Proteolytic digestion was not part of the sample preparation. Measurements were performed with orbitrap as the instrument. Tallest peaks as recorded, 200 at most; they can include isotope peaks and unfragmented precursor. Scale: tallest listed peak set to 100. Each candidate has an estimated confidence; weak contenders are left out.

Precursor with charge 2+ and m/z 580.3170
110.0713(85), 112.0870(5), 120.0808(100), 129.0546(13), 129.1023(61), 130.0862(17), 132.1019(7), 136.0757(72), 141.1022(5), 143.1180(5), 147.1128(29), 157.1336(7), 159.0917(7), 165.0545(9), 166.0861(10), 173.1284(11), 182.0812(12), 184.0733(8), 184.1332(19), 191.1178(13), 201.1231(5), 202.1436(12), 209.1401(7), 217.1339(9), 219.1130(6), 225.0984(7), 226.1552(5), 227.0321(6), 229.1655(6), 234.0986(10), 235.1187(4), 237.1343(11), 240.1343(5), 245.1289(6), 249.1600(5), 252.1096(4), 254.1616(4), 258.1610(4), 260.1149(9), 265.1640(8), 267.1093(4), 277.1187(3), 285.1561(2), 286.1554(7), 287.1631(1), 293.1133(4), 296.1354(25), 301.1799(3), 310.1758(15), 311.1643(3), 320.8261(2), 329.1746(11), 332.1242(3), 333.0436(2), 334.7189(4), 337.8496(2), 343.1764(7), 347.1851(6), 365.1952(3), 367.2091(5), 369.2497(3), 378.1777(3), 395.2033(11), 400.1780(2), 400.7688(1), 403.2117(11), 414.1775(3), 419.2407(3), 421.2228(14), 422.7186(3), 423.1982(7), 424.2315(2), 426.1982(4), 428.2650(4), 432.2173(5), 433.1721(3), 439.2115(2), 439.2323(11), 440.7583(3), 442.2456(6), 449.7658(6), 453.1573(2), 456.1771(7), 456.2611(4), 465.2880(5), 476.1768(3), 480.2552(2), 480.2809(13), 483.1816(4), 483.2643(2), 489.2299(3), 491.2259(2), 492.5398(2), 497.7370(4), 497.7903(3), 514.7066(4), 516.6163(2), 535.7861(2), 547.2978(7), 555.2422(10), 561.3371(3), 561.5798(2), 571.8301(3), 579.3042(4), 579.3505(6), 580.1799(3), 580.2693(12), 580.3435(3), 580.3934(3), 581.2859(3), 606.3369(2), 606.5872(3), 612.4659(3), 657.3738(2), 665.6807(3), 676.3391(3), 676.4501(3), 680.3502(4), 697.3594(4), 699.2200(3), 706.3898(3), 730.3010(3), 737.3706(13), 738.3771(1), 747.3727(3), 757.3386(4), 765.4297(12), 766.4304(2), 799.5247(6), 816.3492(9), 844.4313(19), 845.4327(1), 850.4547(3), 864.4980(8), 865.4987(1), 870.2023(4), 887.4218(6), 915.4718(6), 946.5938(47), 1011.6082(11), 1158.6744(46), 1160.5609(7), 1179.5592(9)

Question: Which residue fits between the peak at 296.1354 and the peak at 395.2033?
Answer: The separation is 99.0679, consistent with valine (V) at residue mass 99.0684.

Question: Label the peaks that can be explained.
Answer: [(110.0713, "H immonium"), (129.1023, "y1-18"), (130.0862, "y1-17"), (136.0757, "Y immonium"), (147.1128, "y1"), (159.0917, "W immonium"), (296.1354, "b3"), (310.1758, "y2"), (343.1764, "internal WVG"), (367.2091, "a4"), (395.2033, "b4"), (442.2456, "internal VWVG"), (456.2611, "internal WVGL"), (480.2809, "y4"), (680.3502, "b6"), (737.3706, "b7"), (738.3771, "b7 iso1"), (765.4297, "y6"), (766.4304, "y6 iso1"), (850.4547, "b8"), (864.4980, "y7"), (865.4987, "y7 iso1")]

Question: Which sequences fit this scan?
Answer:
  GTHVWVGLYK - 99%

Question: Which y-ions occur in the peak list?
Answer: y1, y2, y4, y6 and y7.

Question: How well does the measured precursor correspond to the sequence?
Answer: The computed m/z is 580.3166; the error is therefore +0.7 ppm.

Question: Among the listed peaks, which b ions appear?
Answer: b3, b4, b6, b7 and b8.

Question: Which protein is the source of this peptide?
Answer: Collagen alpha-1(X) chain (COL10A1, Q03692), residues 607 to 616.